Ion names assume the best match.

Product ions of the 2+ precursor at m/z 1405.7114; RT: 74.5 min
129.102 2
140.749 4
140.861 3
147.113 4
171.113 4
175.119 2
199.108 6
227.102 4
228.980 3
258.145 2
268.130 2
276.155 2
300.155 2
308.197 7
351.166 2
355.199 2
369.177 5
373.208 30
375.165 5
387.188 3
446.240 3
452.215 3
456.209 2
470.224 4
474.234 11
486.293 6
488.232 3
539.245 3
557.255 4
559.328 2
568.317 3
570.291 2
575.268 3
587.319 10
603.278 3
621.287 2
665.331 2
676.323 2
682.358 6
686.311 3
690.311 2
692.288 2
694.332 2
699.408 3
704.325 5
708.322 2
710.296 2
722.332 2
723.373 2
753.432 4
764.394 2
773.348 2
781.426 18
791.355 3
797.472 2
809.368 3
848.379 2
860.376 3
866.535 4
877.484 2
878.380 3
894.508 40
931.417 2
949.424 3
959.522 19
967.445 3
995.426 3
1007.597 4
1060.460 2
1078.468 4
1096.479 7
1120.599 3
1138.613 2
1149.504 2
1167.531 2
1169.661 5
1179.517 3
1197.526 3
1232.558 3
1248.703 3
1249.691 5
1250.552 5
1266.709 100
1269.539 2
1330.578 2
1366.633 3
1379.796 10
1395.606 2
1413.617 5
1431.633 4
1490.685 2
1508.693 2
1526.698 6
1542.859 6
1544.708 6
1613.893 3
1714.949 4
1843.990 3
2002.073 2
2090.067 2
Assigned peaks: nothing assigned
Interpretation: no confident match
Precursor neutral mass: 2809.408 Da

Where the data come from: Experimental condition: organism: Metallosphaera javensis; material: whole cells; treatment: none (host monoculture). Proteins were proteolysed with trypsin. Acquisition details: instrument Orbitrap Exploris 480, fragmentation HCD.